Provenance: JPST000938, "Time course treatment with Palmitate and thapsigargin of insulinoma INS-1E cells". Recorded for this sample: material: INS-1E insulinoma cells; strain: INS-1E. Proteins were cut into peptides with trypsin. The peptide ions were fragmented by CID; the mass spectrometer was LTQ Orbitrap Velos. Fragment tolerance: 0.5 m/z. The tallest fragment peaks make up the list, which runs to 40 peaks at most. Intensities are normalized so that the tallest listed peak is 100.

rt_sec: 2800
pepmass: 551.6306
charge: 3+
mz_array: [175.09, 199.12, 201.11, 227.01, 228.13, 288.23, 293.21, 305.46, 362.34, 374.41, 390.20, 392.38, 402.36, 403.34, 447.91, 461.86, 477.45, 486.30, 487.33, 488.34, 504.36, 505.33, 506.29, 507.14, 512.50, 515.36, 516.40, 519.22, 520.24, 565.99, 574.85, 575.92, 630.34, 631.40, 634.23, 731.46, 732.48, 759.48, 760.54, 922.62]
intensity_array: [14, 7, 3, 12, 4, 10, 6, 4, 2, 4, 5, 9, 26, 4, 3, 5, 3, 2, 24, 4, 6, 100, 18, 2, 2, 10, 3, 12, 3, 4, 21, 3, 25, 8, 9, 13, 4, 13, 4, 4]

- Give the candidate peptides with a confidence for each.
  {"(itraq8)-SIPEYEDINLR": "99%"}

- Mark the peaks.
  * 505.33 = b2
* 402.36 = y3
* 630.34 = y5
* 487.33 = b2-H2O
* 574.85 = y9²⁺
* 506.29 = b2 M+1
* 175.09 = y1
* 759.48 = y6
* 731.46 = b4
* 515.36 = y4
* 288.23 = y2
* 392.38 = b1
* 461.86 = y7²⁺
* 922.62 = y7
* 760.54 = y6 M+1
* 732.48 = b4 M+1
* 403.34 = y3 M+1
* 488.34 = b2-H2O M+1
* 516.40 = y4 M+1
* 477.45 = a2
* 447.91 = b5²⁺
* 512.50 = b6²⁺

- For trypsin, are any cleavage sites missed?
  Zero.

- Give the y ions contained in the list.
  y1, y2, y3, y4, y5, y6, y7 and y9.

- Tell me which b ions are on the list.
  b1, b2, b4, b5 and b6.

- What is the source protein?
  Holocarboxylase synthetase (Hlcs, D4AA38, Rattus norvegicus), residues 708 to 718.